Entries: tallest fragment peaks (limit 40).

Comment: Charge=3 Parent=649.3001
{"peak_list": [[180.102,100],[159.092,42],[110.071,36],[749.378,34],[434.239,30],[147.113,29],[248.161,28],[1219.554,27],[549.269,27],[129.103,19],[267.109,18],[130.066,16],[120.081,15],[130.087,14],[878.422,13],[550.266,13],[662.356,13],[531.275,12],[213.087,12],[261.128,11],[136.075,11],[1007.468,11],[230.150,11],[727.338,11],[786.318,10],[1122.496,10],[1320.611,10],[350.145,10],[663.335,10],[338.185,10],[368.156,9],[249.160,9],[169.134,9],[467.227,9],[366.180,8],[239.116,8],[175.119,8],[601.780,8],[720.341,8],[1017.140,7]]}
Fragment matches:
* 110.07 = immonium H
* 129.10 = y(1)-H2O
* 130.09 = y(1)-NH3
* 147.11 = y(1)
* 159.09 = immonium W
* 213.09 = internal PD
* 230.15 = y(2)-H2O
* 239.12 = internal HT
* 248.16 = y(2)
* 261.13 = b(2)
* 267.11 = internal EH
* 350.15 = internal EHT-H2O
* 366.18 = internal VEH
* 368.16 = internal EHT
* 434.24 = y(3)
* 467.23 = internal VEHT
* 549.27 = y(4)
* 662.36 = y(5)
* 727.34 = b(6)
* 749.38 = y(6)
* 878.42 = y(7)
* 1007.47 = y(8)
* 1122.50 = y(9)
* 1219.55 = y(10)
* 1320.61 = y(11)
Potential peptides:
1. LM[Oxidation]VEHTPDEESIDWTK: high
PTMs: oxidation on M2 | Molecular formula: C84H128N20O31S | Bond coverage: 12 of 15 | Protein: Vesicular integral-membrane protein VIP36 (LMAN2, Q12907) | Location: 276-291 | Neutral mass: 1944.878 Da | Peptide ends: one end was not made by the enzyme | Residues the ladder does not order: L1-M2, V3-H5

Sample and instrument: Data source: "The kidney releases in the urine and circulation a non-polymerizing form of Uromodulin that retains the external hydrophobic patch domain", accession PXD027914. The biological source of the sample is Homo sapiens. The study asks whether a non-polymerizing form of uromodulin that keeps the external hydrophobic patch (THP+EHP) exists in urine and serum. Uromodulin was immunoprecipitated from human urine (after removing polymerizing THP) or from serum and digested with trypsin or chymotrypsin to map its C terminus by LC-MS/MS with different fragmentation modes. The sample: material: urine; method: Orbitrap Exploris 480, FAIMS 3 compensation voltages, 180 min gradient. Enzymatic digestion was performed using trypsin. Fragmentation technique: HCD.